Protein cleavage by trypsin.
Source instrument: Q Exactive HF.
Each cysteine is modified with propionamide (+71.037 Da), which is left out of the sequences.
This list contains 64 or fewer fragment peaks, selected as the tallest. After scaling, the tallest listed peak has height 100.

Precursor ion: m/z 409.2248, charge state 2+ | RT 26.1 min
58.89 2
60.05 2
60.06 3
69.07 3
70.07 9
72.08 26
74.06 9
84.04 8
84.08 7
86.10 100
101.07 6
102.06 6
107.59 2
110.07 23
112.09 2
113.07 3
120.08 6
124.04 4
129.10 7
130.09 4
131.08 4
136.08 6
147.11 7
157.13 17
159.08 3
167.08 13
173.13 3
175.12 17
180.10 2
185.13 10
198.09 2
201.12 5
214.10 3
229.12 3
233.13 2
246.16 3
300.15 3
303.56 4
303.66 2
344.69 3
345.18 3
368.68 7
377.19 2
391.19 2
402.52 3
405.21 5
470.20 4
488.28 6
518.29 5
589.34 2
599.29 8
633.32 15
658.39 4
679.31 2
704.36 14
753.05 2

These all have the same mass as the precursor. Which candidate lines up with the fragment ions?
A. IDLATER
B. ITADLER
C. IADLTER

It is C, IADLTER.

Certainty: almost certain, 98%
Fragment assignments: 74.06 is immonium T; 84.04 is immonium E-H2O; 86.10 is immonium L/I; 102.06 is immonium E; 112.09 is immonium R-NH3; 157.13 is a2+; 175.12 is y1+; 185.13 is b2+; 201.12 is DL-CO internal; 229.12 is DL internal; 300.15 is b3+; 405.21 is y3+; 518.29 is y4+; 633.32 is y5+; 704.36 is y6+